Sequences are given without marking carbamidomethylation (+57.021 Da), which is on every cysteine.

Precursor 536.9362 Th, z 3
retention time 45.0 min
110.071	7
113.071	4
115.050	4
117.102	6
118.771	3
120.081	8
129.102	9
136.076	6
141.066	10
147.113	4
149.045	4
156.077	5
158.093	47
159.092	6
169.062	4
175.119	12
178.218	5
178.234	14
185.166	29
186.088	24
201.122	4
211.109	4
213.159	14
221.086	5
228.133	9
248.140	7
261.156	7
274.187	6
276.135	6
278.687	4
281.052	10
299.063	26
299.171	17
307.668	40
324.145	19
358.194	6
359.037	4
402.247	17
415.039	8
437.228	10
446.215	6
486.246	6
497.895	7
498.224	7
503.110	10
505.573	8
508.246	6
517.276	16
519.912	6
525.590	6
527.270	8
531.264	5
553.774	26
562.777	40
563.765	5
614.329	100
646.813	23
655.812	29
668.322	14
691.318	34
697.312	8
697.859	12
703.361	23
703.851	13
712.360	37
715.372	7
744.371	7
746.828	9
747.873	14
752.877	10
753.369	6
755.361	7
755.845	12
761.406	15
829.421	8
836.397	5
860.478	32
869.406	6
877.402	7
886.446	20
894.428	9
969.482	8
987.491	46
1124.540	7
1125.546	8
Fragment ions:
614.329 → y5
158.093 → a2
987.491 → y9
307.668 → y5++
562.777 → y10++
712.360 → y12++
655.812 → y11++
553.774 → y10-H2O++
186.088 → b2
646.813 → y11-H2O++
703.361 → y12-H2O++
886.446 → y8
324.145 → int(WH)
299.171 → b3
402.247 → y3
517.276 → y4
747.873 → y13++
703.851 → y12-NH3++
175.119 → y1
437.228 → int(LWH)
894.428 → b8
228.133 → int(QV)
969.482 → y9-H2O
1125.546 → y10 M+1
829.421 → y7
715.372 → y6
1124.540 → y10
877.402 → b8-NH3
110.071 → imm. H
869.406 → y8-NH3
274.187 → y2
358.194 → y6++
159.092 → imm. W
531.264 → precursor-NH3+++
169.062 → b2-NH3
Rank 1: NALWHTGNTPDQVR - 0.99
Modifications: none | Theoretical neutral mass: 1607.7805 Da | Cleavages seen: 13 of 13 | Order taken from the database: none

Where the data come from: enzyme=trypsin. How were the spectra acquired? On Orbitrap Fusion Lumos, using HCD.